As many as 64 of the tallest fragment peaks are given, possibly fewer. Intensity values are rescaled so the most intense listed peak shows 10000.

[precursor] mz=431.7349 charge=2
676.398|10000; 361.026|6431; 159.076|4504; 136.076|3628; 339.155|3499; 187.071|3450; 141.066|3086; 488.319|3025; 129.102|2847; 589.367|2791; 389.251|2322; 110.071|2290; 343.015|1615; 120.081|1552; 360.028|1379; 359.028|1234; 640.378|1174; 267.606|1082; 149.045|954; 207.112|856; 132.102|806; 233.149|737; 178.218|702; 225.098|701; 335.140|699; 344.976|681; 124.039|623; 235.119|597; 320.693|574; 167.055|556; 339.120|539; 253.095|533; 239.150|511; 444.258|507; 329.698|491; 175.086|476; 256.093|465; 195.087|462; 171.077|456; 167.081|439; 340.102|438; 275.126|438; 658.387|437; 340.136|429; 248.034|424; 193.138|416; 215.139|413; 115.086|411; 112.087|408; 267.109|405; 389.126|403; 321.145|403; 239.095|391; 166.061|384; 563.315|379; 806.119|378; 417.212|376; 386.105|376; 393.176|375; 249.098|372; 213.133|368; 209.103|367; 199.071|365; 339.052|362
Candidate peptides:
1. GESTVRTI (99%)
Mods: none
Precursor error: -0.4 ppm
Matched intensity: 39%
Bond coverage: 6 of 7
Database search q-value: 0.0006
Protein: ATP synthase F(1) complex subunit beta, mitochondrial (ATP5F1B, P06576)
Location: 104-111
Species: Homo sapiens
Interpreted peaks:
676.398|10000 = y_6+; 361.026|6431 = n/a; 159.076|4504 = a_2+; 136.076|3628 = n/a; 339.155|3499 = n/a; 187.071|3450 = b_2+; 141.066|3086 = n/a; 488.319|3025 = y_4+; 129.102|2847 = n/a; 589.367|2791 = y_5+; 389.251|2322 = y_3+; 110.071|2290 = n/a; 343.015|1615 = n/a; 120.081|1552 = n/a; 360.028|1379 = n/a; 359.028|1234 = n/a; 640.378|1174 = n/a; 267.606|1082 = n/a; 149.045|954 = n/a; 207.112|856 = n/a; 132.102|806 = y_1+; 233.149|737 = y_2+; 178.218|702 = n/a; 225.098|701 = n/a; 335.140|699 = n/a; 344.976|681 = n/a; 124.039|623 = n/a; 235.119|597 = n/a; 320.693|574 = n/a; 167.055|556 = n/a; 339.120|539 = n/a; 253.095|533 = n/a; 239.150|511 = n/a; 444.258|507 = internal STVR; 329.698|491 = y_6-H2O++; 175.086|476 = n/a; 256.093|465 = b_3-H2O+; 195.087|462 = n/a; 171.077|456 = n/a; 167.081|439 = n/a; 340.102|438 = n/a; 275.126|438 = n/a; 658.387|437 = y_6-H2O+; 340.136|429 = n/a; 248.034|424 = n/a; 193.138|416 = n/a; 215.139|413 = y_2-H2O+; 115.086|411 = n/a; 112.087|408 = imm. R-NH3; 267.109|405 = n/a; 389.126|403 = n/a; 321.145|403 = n/a; 239.095|391 = n/a; 166.061|384 = n/a; 563.315|379 = n/a; 806.119|378 = n/a; 417.212|376 = n/a; 386.105|376 = n/a; 393.176|375 = n/a; 249.098|372 = n/a; 213.133|368 = n/a; 209.103|367 = n/a; 199.071|365 = n/a; 339.052|362 = n/a

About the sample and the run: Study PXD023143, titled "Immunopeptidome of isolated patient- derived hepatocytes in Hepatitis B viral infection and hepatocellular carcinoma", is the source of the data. Species of origin: Homo sapiens. Sample conditions: extract: HLA-I bound peptides (immunoprecipitation). The analysis was done without digesting the sample with a protease. The instrument in this experiment was Orbitrap Fusion Lumos; ions were fragmented by HCD.